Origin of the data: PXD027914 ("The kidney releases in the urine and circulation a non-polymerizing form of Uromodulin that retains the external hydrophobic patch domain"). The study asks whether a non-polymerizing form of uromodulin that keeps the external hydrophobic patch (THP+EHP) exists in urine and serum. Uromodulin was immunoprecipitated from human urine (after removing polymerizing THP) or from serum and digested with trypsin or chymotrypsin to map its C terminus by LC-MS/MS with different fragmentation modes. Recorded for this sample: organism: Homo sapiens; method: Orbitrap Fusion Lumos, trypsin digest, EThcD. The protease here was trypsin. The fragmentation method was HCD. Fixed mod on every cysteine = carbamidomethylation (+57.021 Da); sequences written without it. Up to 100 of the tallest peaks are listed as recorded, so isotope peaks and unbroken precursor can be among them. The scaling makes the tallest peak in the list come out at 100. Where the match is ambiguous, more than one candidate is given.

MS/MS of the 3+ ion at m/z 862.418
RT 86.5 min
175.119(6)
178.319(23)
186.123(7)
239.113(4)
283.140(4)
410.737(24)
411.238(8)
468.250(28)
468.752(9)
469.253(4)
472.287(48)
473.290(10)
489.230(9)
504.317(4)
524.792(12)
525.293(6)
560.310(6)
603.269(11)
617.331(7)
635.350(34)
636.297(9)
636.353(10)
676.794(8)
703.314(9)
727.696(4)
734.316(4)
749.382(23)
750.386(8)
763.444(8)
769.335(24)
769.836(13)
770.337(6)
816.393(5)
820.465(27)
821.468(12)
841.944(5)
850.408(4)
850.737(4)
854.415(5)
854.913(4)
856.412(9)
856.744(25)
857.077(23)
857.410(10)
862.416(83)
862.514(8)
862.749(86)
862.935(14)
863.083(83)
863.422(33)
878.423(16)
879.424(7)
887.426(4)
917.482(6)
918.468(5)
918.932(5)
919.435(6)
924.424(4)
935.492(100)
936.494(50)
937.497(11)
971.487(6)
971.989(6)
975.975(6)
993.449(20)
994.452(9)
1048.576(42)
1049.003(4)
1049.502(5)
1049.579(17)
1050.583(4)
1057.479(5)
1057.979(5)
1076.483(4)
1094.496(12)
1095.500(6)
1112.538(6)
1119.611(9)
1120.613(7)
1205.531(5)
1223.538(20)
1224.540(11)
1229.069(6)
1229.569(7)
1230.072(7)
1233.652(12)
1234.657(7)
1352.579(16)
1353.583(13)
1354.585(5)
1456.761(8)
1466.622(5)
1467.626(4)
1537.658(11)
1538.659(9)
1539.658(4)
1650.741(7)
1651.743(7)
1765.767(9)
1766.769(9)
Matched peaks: 175.119 y1, 186.123 b2, 410.737 y7²⁺, 411.238 y7²⁺ iso1, 468.250 y8²⁺, 468.752 y8²⁺ iso1, 469.253 y8²⁺ iso2, 472.287 y4, 473.290 y4 iso1, 489.230 b5, 524.792 y9²⁺, 525.293 y9²⁺ iso1, 560.310 y10²⁺, 603.269 b11-H2O²⁺, 617.331 y11²⁺, 635.350 y5, 636.297 b6, 636.353 y5 iso1, 676.794 b12²⁺, 749.382 b7, 750.386 b7 iso1, 763.444 y6, 769.335 b14²⁺, 769.836 b14²⁺ iso1, 770.337 b14²⁺ iso2, 820.465 y7, 821.468 y7 iso1, 854.415 y15²⁺, 854.913 y15²⁺ iso1, 856.412 prec-H2O³⁺, 856.744 prec-NH3³⁺, 857.077 prec-NH3³⁺ iso1, 857.410 prec-NH3³⁺ iso2, 862.416 prec³⁺, 862.749 prec³⁺ iso1, 863.083 prec³⁺ iso2, 863.422 prec³⁺ iso3, 878.423 b8, 879.424 b8 iso1, 917.482 y8-H2O, 918.468 y8-NH3, 918.932 y16²⁺, 919.435 y16²⁺ iso1, 935.492 y8, 936.494 y8 iso1, 937.497 y8 iso2, 993.449 b9, 994.452 b9 iso1, 1048.576 y9, 1049.003 y18²⁺, 1049.502 y18²⁺ iso1, 1049.579 y9 iso1, 1050.583 y9 iso2, 1057.479 b19²⁺, 1057.979 b19²⁺ iso1, 1076.483 b10-H2O, 1094.496 b10, 1095.500 b10 iso1, 1119.611 y10, 1120.613 y10 iso1, 1205.531 b11-H2O, 1223.538 b11, 1224.540 b11 iso1, 1229.069 y22²⁺, 1229.569 y22²⁺ iso1, 1230.072 y22²⁺ iso2, 1233.652 y11, 1234.657 y11 iso1, 1352.579 b12, 1353.583 b12 iso1, 1354.585 b12 iso2, 1466.622 b13, 1467.626 b13 iso1, 1537.658 b14, 1538.659 b14 iso1, 1539.658 b14 iso2, 1650.741 b15, 1651.743 b15 iso1, 1765.767 b16, 1766.769 b16 iso1
ID: KGSTDFIEDTEENALN[+0.9840]GKYPLSR
Estimated confidence: 0.99
Other contenders: none found
Calculated mass: 2584.2293 Da
Matched intensity: 90%
Bonds covered: 18 of 22
Precursor neutral mass: 2584.232 Da
Order not fixed by the main ion series: S3-D5, P20-S22